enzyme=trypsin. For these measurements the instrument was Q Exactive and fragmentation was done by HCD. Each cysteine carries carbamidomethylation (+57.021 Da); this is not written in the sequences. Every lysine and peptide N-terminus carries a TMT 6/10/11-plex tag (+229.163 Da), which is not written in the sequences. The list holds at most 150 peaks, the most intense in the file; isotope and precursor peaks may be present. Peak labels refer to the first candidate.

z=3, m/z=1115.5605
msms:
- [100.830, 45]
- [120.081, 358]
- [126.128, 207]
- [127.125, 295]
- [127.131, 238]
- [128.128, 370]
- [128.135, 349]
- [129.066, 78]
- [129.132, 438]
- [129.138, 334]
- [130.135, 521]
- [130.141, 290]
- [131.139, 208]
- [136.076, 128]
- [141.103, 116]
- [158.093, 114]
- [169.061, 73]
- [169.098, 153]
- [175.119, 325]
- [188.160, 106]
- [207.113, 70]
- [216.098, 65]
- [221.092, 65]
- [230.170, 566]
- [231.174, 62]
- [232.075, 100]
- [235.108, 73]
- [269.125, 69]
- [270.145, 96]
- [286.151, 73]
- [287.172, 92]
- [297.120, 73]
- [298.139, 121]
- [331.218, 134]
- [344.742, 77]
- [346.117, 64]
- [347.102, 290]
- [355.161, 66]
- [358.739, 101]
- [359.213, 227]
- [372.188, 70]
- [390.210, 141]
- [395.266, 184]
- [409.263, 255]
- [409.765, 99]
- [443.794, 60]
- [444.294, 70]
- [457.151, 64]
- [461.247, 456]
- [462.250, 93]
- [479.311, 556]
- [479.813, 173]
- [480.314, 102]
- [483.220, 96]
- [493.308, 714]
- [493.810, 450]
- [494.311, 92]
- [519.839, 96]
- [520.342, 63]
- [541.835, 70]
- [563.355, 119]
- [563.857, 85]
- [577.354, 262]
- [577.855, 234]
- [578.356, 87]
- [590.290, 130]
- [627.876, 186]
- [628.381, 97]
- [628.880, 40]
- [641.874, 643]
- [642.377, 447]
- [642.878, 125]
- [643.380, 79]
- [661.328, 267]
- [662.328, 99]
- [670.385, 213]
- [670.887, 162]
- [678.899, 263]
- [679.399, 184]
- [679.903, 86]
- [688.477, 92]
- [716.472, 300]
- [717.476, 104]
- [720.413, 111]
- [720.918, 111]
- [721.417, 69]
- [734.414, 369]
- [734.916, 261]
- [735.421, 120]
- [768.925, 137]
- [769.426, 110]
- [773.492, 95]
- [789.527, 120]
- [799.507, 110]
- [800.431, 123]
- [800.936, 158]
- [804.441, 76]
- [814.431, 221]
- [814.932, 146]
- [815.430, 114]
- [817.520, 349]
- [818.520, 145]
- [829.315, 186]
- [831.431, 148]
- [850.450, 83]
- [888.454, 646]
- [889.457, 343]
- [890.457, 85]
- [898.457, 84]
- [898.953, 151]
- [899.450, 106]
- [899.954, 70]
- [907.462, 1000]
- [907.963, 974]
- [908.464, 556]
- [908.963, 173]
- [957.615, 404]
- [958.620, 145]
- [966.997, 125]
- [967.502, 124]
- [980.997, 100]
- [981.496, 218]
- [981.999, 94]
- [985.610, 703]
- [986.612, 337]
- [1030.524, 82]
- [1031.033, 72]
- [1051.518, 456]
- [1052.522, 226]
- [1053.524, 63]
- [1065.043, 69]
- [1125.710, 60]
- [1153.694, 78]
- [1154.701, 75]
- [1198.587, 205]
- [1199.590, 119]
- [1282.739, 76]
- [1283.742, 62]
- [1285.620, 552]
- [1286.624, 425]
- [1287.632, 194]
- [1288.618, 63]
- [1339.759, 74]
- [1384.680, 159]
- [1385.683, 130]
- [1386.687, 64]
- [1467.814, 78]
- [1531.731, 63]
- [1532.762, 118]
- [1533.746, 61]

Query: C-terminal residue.
Arginine, written R.

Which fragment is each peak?
mz,ion
175.119,y(1)
390.210,y(3)
461.247,y(4)
590.290,y(5)
661.328,y(6)
831.431,y(8)
888.454,y(9)
1051.518,y(10)
1198.587,y(11)
1285.620,y(12)
1384.680,y(13)
359.213,b(1)
716.472,b(2)
358.739,b(2)^2
817.520,b(3)
409.263,b(3)^2
985.610,b(5)
493.308,b(5)^2
541.835,b(6)^2
1153.694,b(7)
577.354,b(7)^2
1282.739,b(8)
641.874,b(8)^2
1339.759,b(9)
670.385,b(9)^2
1467.814,b(10)
734.414,b(10)^2
814.431,b(11)^2
907.462,b(13)^2
980.997,b(14)^2
1030.524,b(15)^2
158.093,y(1)-NH3
286.151,y(2)-NH3
799.507,b(3)-H2O
898.457,b(13)-H2O^2
898.953,b(13)-NH3^2
1065.043,b(16)-H2O^2
331.218,a(1)
688.477,a(2)
789.527,a(3)
957.615,a(5)
1125.710,a(7)
141.103,PA-CO internal
169.098,PA internal
207.113,SF-CO internal
216.098,SQ internal
221.092,YG internal
232.075,CA internal
235.108,SF internal
270.145,TPA internal
298.139,PAE internal
346.117,GQC internal
347.102,CAD internal
355.161,PAEG internal
483.220,PAEGQ internal
120.081,imm F
136.076,imm Y
230.170,tag ion
126.128,reporter ion
127.125,reporter ion
127.131,reporter ion
128.128,reporter ion
128.135,reporter ion
129.132,reporter ion
129.138,reporter ion
130.135,reporter ion
130.141,reporter ion
131.139,reporter ion
231.174,tag ion+i
409.765,b(3)^2+i
462.250,y(4)+i
493.810,b(5)^2+i
494.311,b(5)^2+2i
577.855,b(7)^2+i
578.356,b(7)^2+2i
642.377,b(8)^2+i
642.878,b(8)^2+2i
643.380,b(8)^2+3i
662.328,y(6)+i
670.887,b(9)^2+i
717.476,b(2)+i
734.916,b(10)^2+i
735.421,b(10)^2+2i
814.932,b(11)^2+i
815.430,b(11)^2+2i
818.520,b(3)+i
889.457,y(9)+i
890.457,y(9)+2i
899.450,b(13)-NH3^2+i
899.954,b(13)-NH3^2+2i
907.963,b(13)^2+i
908.464,b(13)^2+2i
908.963,b(13)^2+3i
958.620,a(5)+i
981.496,b(14)^2+i
981.999,b(14)^2+2i
986.612,b(5)+i
1031.033,b(15)^2+i
1052.522,y(10)+i
1053.524,y(10)+2i
1154.701,b(7)+i
1199.590,y(11)+i
1283.742,b(8)+i
1286.624,y(12)+i
1287.632,y(12)+2i
1385.683,y(13)+i
1386.687,y(13)+2i

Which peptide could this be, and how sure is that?
- EKTPAPAEGQCADFVSFYGGLAEASQR 99%

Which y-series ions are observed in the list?
y1, y3, y4, y5, y6, y8, y9, y10, y11, y12 and y13.

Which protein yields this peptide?
Malonyl-CoA decarboxylase, mitochondrial (Mlycd, Q99J39), residues 57 to 83.

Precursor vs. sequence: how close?
We calculate m/z 1115.5589, so the error is +1.4 ppm.

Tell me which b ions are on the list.
b1, b2, b3, b5, b6, b7, b8, b9, b10, b11, b13, b14 and b15.